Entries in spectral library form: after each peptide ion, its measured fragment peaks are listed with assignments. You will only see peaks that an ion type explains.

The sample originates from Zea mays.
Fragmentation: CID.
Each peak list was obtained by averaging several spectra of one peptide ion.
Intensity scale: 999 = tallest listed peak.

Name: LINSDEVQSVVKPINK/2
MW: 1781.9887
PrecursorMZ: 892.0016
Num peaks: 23
341.21 136 b3
446.14 148 int NSDE
471.28 999 y4
543.27 219 b5
599.38 645 y5
672.31 356 b6
698.44 437 y6
771.38 359 b7
778.91 676 y14^2
797.51 217 y7
835.45 229 y15^2
882.98 245 precursor-H2O^2
883.48 380 precursor-NH3^2
884.54 437 y8
899.43 193 b8
986.46 122 b9
995.58 113 y9-NH3
1012.60 458 y9
1067.52 151 b10-H2O
1085.53 121 b10
1111.67 191 y10
1184.60 160 b11
1240.71 126 y11
Confidence in the match: 99%